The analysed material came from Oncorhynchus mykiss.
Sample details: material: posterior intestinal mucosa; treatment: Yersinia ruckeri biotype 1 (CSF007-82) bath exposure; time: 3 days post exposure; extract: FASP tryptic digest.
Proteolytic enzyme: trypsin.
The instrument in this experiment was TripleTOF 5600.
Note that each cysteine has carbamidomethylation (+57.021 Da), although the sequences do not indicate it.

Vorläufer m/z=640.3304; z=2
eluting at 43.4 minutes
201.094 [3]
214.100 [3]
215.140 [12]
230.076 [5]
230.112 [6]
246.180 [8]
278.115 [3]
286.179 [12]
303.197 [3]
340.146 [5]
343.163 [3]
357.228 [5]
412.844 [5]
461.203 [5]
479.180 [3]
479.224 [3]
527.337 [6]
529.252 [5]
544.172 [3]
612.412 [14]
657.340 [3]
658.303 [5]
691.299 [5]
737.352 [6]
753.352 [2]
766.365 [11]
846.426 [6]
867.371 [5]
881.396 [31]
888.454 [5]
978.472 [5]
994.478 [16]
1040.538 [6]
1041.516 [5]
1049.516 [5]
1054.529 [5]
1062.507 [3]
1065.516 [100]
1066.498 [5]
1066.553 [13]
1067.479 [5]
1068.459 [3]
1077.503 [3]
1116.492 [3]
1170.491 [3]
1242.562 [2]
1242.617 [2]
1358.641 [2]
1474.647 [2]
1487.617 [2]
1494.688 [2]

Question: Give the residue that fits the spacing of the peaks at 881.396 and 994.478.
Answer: A difference of 113.082 is observed; it matches leucine or isoleucine (L/I), residue mass 113.084.

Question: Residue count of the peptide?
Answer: It contains 11 residues.

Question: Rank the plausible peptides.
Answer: TIALDNNYEVK (prob. 99%)

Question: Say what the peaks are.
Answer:
mz,ion
1065.516,y9
881.396,y7
994.478,y8
215.140,b2
766.365,y6
246.180,y2
230.076,int DN
278.115,int NY
343.163,int LDN

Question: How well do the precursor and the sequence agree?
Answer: The error is +0.5 ppm, given a calculated m/z of 640.3301.

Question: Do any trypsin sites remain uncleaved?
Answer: It has none.